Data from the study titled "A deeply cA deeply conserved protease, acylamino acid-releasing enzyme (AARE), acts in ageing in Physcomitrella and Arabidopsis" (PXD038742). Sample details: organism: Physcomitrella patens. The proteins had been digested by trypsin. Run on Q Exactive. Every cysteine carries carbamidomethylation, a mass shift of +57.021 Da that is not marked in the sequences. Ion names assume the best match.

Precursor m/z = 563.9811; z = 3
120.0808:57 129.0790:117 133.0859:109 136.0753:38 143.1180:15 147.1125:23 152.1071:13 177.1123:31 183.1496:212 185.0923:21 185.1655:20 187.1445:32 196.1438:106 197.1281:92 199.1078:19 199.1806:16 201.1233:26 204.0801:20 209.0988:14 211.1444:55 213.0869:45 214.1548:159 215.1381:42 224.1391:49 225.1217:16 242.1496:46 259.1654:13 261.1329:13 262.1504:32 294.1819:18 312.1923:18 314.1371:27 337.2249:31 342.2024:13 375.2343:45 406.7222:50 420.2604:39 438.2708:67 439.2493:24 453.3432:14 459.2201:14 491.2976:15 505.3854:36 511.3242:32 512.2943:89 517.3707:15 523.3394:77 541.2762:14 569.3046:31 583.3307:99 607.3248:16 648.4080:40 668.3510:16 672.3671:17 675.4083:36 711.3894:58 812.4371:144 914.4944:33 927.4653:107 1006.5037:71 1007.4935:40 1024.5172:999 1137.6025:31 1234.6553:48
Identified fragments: 183.15 is int(PI-CO), 185.09 is int(PD-CO), 187.14 is int(LT-CO), 197.13 is int(LT-H2O), 199.11 is int(TP), 201.12 is int(LS), 211.14 is int(PI), 213.09 is int(PD), 214.15 is a2, 215.14 is int(LT), 224.14 is b2-H2O, 225.12 is b2-NH3, 242.15 is b2, 262.15 is y2, 294.18 is int(LTP-H2O), 312.19 is int(LTP), 314.14 is int(PDT), 337.22 is b3-H2O, 375.23 is y3, 406.72 is y7²⁺, 438.27 is b4-H2O, 512.29 is y4, 569.30 is y10²⁺, 583.33 is y5, 648.41 is b6-H2O, 668.35 is y12²⁺, 711.39 is y6, 812.44 is y7, 927.47 is y8, 1006.50 is y9-H2O, 1007.49 is y9-NH3, 1024.52 is y9, 1137.60 is y10, 1234.66 is y11
Best match: QILTPIPDTQAHLSR
ID confidence: 0.99
Molecular formula: C74H124N22O23
Precursor mass error: +0.3 ppm
Bond coverage: 12 of 14
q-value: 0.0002
Observed mass: 1688.921 Da
Residues whose order the peaks leave open: Q1-I2, S14-R15